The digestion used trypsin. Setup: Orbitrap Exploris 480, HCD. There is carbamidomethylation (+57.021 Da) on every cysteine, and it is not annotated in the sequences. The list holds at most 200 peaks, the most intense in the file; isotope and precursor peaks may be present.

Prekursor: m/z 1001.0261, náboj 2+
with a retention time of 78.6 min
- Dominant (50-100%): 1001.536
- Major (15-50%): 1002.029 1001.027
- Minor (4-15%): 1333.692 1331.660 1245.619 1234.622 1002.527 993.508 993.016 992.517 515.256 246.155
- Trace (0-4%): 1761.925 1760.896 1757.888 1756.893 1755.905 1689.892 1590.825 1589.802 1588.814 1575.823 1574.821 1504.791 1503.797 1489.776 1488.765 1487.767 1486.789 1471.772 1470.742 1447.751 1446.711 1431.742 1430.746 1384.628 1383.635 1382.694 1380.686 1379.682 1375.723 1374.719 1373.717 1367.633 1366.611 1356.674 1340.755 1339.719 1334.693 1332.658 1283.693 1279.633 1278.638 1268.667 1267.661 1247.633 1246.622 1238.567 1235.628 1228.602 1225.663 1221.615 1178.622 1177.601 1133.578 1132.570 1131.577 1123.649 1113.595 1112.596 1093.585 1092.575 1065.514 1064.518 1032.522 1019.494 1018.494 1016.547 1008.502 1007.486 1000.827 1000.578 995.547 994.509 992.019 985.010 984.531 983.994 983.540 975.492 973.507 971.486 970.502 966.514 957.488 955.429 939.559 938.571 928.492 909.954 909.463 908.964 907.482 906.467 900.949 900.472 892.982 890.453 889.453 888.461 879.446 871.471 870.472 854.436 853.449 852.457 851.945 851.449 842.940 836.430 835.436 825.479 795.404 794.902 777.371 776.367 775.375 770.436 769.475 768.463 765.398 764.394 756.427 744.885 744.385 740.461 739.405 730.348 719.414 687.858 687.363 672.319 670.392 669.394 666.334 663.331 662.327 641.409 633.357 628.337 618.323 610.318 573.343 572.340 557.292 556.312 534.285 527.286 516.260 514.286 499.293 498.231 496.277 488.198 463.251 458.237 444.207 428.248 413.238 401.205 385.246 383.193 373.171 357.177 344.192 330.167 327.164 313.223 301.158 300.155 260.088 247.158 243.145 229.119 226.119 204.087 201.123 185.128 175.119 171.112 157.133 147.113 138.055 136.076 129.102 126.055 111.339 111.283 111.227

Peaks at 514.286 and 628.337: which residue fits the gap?
The separation is 114.051, consistent with asparagine (N) at residue mass 114.043.

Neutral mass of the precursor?
2000.038 Da, which is the difference m/z − 1.00728 multiplied by 2.

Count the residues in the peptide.
It has 18 residues.

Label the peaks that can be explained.
175.12  y1 +R
246.16  y2 +A
515.26  y5 +PGD
662.33  y6 +F
776.37  y7 +N
889.45  y8 +L
1018.49  y9 +E
1131.58  y10 +I
1245.62  y11 +N
1373.72  y12 +K
687.36  y12++
1487.77  y13 +N
744.39  y13++
1588.81  y14 +T
794.90  y14++
851.45  y15++ +L
908.96  y16++ +D
185.13  b2 +AI
300.16  b3 +D
413.24  b4 +L
514.29  b5 +T
628.34  b6 +N
756.43  b7 +K
870.47  b8 +N
983.54  b9 +I
1112.60  b10 +E
1225.66  b11 +L
1339.72  b12 +N
1486.79  b13 +F
1755.91  b16 +PGD
498.23  y5-NH3
557.29  y10-H2O++
1228.60  y11-NH3
1356.67  y12-NH3
1470.74  y13-NH3
842.94  y15-NH3++
496.28  b5-H2O
610.32  b6-H2O
739.41  b7-NH3
853.45  b8-NH3
966.51  b9-NH3
157.13  a2
385.25  a4
992.02  p-H2O++
992.52  p-NH3++
1001.03  p++
201.12  internal-ID-CO
229.12  internal-ID
243.15  internal-NK
330.17  internal-DLT
344.19  internal-TNK
357.18  internal-NIE
444.21  internal-DLTN
458.24  internal-TNKN
247.16  y2 isotope
301.16  b3 isotope
516.26  y5 isotope
663.33  y6 isotope
744.89  y13++ isotope
777.37  y7 isotope
795.40  y14++ isotope
851.95  y15++ isotope
871.47  b8 isotope
890.45  y8 isotope
909.46  y16++ isotope
993.02  p-NH3++ isotope
1019.49  y9 isotope
1113.60  b10 isotope
1246.62  y11 isotope
1247.63  y11 2nd isotope
1374.72  y12 isotope
1375.72  y12 2nd isotope
1488.77  y13 isotope
1489.78  y13 2nd isotope

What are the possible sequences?
AIDLTNKNIELNFPGDAR
Confidence: firm
Likely also present: KIADAGIVGLGGACFPTQVK, charge 2, m/z 1001.55; its peaks: y1 147.11, b3 313.22, b4 428.25, b6 556.31, y5 572.34, b7 669.39, b8 768.46, b9 825.48, b10 938.57, y10 1064.52, b13 1123.65, y11 1177.60, y12 1234.62, y13 1333.69, b15 1430.75, y15 1503.80, b18 1756.89, y18 1760.90